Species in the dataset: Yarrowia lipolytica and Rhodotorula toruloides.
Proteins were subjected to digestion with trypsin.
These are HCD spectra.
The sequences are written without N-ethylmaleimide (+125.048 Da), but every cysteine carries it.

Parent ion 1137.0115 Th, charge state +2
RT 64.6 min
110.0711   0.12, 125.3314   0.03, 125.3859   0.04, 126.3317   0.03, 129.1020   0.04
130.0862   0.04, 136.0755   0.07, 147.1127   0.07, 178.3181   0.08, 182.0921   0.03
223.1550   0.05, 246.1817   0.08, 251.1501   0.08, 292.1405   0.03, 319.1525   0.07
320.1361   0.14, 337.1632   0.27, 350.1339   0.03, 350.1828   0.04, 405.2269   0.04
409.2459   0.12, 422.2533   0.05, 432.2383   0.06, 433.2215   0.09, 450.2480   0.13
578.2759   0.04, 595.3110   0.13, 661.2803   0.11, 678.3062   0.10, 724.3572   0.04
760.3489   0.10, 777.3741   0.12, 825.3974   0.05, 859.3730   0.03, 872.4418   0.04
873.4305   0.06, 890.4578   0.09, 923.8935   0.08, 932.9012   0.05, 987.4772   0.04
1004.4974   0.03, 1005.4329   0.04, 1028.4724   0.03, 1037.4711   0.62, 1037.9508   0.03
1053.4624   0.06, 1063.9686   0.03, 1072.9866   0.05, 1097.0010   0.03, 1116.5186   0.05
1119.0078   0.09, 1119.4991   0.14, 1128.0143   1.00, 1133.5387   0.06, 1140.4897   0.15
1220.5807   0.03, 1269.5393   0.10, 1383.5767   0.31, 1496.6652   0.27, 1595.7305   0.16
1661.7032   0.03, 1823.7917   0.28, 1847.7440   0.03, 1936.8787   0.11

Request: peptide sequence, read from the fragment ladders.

Precursor at m/z 1137.0115 and 2+, hence neutral mass 2272.008 Da.

The y ions, taken from the C-terminus, build up from water plus a proton (19.018):
y1 147.1127: +128.0949 = K
y2 246.1817: +99.0690 = V
y3 409.2459: +163.0642 = Y
y 595.3110: +186.0651 = perhaps W, or A + D, or E + G (order unknown)
y 724.3572: +129.0462 = E
y 825.3974: +101.0402 = T
y 1053.4624: +228.0650 = C(+125.05)
y 1140.4897: +87.0273 = S
y 1269.5393: +129.0496 = E
y 1383.5767: +114.0374 = N
y 1496.6652: +113.0885 = L/I
y 1595.7305: +99.0653 = V
y 1823.7917: +228.0612 = C(+125.05)
y 1936.8787: +113.0870 = L/I
Gap between the last y ion and the whole peptide (MH+): 336.14 = a stretch of undetermined residues

In the b series, reading runs from the N-terminus and begins at a proton (1.007):
b 337.1632: +336.1559 = a stretch of undetermined residues
b 450.2480: +113.0848 = L/I
b 678.3062: +228.0582 = C(+125.05)
b 777.3741: +99.0679 = V
b 890.4578: +113.0837 = L/I
b 1004.4974: +114.0396 = N
b 1133.5387: +129.0413 = E
b 1220.5807: +87.0420 = S

That gives (336.1559 Da)LCVLNESCTE(186.0651 Da)YVK; these steps do not settle the rest. Leu and Ile weigh the same, so both are written L.

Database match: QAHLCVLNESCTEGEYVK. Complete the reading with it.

QAH accounts for the 336.1559 gap (calc. 336.155).
GE accounts for the 186.0651 gap (calc. 186.064).
Whole peptide: calculated 2272.014 Da, measured 2272.008.

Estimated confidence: 99%
Peak identities: 1128.01 = prec-H2O(2+), 1037.47 = y16(2+), 1383.58 = y11, 1823.79 = y14, 337.16 = b3, 1496.67 = y12, 1595.73 = y13, 1140.49 = y9, 320.14 = b3-NH3, 450.25 = b4, 595.31 = y5, 777.37 = b6, 409.25 = y3, 110.07 = imm(H), 1936.88 = y15, 661.28 = b5-NH3, 1269.54 = y10, 678.31 = b5, 760.35 = b6-NH3, 890.46 = b7, 433.22 = b4-NH3, 246.18 = y2, 251.15 = internal HL, 923.89 = b15-H2O(2+), 319.15 = b3-H2O, 147.11 = y1, 136.08 = imm(Y), 432.24 = b4-H2O, 1053.46 = y8, 1133.54 = b9, 873.43 = b7-NH3, 825.40 = y7, 932.90 = b15(2+), 422.25 = a4, 1116.52 = b9-NH3, 223.16 = internal HL-CO, 1072.99 = y17(2+), 987.48 = b8-NH3, 578.28 = internal HLCV, 724.36 = y6, 129.10 = y1-H2O, 872.44 = b7-H2O, 1005.43 = b16-H2O(2+), 130.09 = y1-NH3, 350.13 = internal GEY, 859.37 = b14-H2O(2+), 1028.47 = y16-H2O(2+), 182.09 = b2-H2O, 1220.58 = b10, 1004.50 = b8, 1661.70 = b13-NH3, 1847.74 = b15-NH3, 1063.97 = b17(2+)